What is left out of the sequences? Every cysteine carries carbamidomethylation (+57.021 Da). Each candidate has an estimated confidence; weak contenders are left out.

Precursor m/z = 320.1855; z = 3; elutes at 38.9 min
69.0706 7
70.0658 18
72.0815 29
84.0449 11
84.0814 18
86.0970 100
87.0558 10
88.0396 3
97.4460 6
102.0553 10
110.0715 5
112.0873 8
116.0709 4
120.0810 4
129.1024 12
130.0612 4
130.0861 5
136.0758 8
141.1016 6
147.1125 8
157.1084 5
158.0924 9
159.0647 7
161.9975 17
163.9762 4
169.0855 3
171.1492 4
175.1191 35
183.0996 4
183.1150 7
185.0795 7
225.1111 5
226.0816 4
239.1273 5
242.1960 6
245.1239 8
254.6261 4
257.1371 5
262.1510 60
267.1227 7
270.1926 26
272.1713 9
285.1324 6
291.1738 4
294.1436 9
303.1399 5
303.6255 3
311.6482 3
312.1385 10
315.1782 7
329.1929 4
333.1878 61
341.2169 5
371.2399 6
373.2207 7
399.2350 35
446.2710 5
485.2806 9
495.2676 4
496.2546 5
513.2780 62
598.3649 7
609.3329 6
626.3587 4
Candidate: RLENLASR
Conf.: 0.99
Monoisotopic mass: 957.5356 Da
Precursor error: -0.9 ppm
Matched intensity: 63%
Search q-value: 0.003
Organism: Mus musculus
Precursor neutral mass: 957.535 Da
Fragment assignments:
69.0706 7 none
70.0658 18 none
72.0815 29 none
84.0449 11 imm(E-H2O)
84.0814 18 none
86.0970 100 imm(L/I)
87.0558 10 imm(N)
88.0396 3 none
97.4460 6 none
102.0553 10 imm(E)
110.0715 5 none
112.0873 8 imm(R-NH3)
116.0709 4 none
120.0810 4 none
129.1024 12 none
130.0612 4 none
130.0861 5 none
136.0758 8 none
141.1016 6 none
147.1125 8 none
157.1084 5 y1-H2O
158.0924 9 y1-NH3
159.0647 7 none
161.9975 17 none
163.9762 4 none
169.0855 3 none
171.1492 4 none
175.1191 35 y1
183.0996 4 none
183.1150 7 none
185.0795 7 none
225.1111 5 none
226.0816 4 none
239.1273 5 none
242.1960 6 a2
245.1239 8 y2-NH3
254.6261 4 none
257.1371 5 none
262.1510 60 y2
267.1227 7 none
270.1926 26 b2
272.1713 9 none
285.1324 6 none
291.1738 4 none
294.1436 9 none
303.1399 5 none
303.6255 3 none
311.6482 3 none
312.1385 10 none
315.1782 7 y3-H2O
329.1929 4 none
333.1878 61 y3
341.2169 5 none
371.2399 6 a3
373.2207 7 none
399.2350 35 b3
446.2710 5 y4
485.2806 9 a4
495.2676 4 b4-H2O
496.2546 5 b4-NH3
513.2780 62 b4
598.3649 7 a5
609.3329 6 b5-NH3
626.3587 4 b5

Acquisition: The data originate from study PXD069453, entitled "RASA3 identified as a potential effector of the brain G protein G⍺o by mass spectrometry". Species: Mus musculus. Sample details: material: whole brain lysate immunoprecipitate; treatment: control IgG IP; extract: gel plug in-gel tryptic digest. The peptides result from digestion with trypsin. MS2 spectra: HCD, acquired on Q Exactive Plus.